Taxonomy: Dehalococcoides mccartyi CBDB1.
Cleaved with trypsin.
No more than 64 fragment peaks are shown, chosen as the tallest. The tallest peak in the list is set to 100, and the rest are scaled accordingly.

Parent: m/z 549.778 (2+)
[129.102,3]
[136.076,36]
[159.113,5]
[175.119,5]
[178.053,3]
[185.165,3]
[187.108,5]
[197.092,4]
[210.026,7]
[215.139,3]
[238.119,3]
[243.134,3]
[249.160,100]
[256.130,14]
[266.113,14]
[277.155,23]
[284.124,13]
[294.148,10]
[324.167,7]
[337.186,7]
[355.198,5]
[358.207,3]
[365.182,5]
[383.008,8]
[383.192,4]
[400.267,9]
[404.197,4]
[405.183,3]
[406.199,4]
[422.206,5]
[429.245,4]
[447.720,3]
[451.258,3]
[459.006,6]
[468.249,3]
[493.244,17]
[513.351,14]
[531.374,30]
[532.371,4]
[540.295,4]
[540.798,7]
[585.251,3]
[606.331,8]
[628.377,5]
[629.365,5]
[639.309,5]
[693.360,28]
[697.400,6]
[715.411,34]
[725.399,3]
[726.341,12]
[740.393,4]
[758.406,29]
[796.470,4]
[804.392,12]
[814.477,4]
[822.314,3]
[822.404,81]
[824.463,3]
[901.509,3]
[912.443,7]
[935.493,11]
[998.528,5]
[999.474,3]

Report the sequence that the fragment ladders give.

The neutral mass calculated from the precursor m/z 549.778 and charge 2+ is 1097.541 Da.

y series, reading in from the C-terminus, initial value water plus a proton (19.018):
y2 294.148: +275.130 = possibly F + Q, or K + M(+15.99) (order not shown)
y3 422.206: +128.058 = Q
y4 493.244: +71.038 = A
y5 606.331: +113.087 = L/I
y6 693.360: +87.029 = S
y7 822.404: +129.044 = E
y8 935.493: +113.089 = L/I
Last y -> MH+ (whole peptide): 163.06 = Y

b fragments, read from the N-terminus, starting with one proton (1.007):
b2 277.155: +276.148 = possibly L/I + Y (order not shown)
b3 406.199: +129.044 = E

Result: YLESLAQ[gap 275.130], incomplete where a mass is shown. I and L are not distinguished.

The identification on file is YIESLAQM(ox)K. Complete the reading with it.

275.130: M(ox)K, 275.130 by calculation
Whole peptide: calculated 1097.543 Da, measured 1097.541.

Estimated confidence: 0.99
Fragment ions: [(249.160, "a2"), (822.404, "y7"), (136.076, "Imm-Y"), (758.406, "y7-CH4SO"), (693.360, "y6"), (277.155, "b2"), (493.244, "y4"), (804.392, "y7-H2O"), (935.493, "y8"), (294.148, "y2"), (606.331, "y5"), (629.365, "y6-CH4SO"), (422.206, "y3"), (429.245, "y4-CH4SO"), (404.197, "y3-H2O"), (406.199, "b3"), (468.249, "y8^2"), (358.207, "y3-CH4SO"), (129.102, "y1-H2O"), (215.139, "internal IE-CO"), (405.183, "y3-NH3"), (243.134, "internal IE")]